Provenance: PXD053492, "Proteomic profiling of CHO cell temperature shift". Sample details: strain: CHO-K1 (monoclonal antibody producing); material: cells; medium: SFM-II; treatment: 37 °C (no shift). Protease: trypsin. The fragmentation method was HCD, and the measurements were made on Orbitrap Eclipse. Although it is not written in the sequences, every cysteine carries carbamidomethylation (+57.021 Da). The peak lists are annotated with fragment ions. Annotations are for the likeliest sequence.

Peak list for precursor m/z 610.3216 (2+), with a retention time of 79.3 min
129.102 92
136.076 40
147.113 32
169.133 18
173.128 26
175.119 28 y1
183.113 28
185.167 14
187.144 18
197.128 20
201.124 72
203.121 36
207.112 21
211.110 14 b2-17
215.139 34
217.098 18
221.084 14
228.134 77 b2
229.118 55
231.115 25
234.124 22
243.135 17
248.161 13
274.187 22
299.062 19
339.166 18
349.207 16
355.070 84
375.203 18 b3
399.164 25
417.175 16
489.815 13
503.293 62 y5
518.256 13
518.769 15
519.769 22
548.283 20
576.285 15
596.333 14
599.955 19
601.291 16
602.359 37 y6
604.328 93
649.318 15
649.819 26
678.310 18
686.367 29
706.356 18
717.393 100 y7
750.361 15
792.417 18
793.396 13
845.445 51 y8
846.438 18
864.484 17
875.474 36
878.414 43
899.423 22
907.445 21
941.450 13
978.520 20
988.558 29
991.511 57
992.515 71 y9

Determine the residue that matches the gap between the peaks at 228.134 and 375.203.
Gap of 147.069 observed, consistent with residue mass 147.068 for phenylalanine (F).

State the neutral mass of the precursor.
1218.629 Da, i.e. (m/z − 1.00728) × 2.

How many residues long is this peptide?
Peptide length = 11 residues.

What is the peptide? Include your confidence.
LNFQDVGLSAR
Conf.: confident

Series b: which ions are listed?
b2 and b3.

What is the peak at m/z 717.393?
The peak at m/z 717.393 is the ion y7, which here means the last 7 residues (DVGLSAR), charge 1+.